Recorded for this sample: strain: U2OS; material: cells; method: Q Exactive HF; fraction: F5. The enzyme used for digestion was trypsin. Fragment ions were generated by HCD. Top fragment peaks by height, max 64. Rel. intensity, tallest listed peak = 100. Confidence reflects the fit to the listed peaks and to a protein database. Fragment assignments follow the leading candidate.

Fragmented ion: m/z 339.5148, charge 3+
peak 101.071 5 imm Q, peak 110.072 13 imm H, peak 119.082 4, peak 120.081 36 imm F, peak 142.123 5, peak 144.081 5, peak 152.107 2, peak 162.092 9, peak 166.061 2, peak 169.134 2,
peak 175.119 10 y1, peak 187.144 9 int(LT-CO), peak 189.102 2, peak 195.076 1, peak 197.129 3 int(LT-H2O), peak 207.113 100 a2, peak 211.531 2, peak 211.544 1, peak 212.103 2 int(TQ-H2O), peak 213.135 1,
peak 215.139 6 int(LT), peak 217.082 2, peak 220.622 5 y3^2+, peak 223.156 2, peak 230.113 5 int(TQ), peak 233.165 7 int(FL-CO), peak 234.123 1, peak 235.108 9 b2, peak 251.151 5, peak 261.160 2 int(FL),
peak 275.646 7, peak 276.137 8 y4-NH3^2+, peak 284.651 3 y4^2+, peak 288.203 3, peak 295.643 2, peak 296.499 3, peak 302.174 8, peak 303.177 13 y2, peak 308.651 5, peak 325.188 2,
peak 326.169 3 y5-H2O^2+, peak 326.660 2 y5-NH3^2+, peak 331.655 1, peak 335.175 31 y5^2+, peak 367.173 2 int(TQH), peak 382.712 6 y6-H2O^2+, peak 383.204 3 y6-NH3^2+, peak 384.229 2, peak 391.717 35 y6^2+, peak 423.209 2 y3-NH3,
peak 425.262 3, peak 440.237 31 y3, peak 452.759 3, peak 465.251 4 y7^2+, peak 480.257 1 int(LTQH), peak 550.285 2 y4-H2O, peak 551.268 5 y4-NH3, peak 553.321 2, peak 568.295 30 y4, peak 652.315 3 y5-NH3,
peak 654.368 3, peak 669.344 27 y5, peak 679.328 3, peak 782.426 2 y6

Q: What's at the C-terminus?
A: Arginine [R].

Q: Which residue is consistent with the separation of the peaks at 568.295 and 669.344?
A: Observed difference: 101.049. Matching residue: threonine (T). Residue mass: 101.048.

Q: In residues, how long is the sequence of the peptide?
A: It has 8 residues.

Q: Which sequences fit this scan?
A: SFLTQHQR
Confidence: 0.99

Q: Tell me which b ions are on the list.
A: b2.

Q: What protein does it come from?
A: Zinc finger protein 502 (ZNF502, Q8TBZ5), residues 224 to 231 (not unique: other genes encoding it, 1).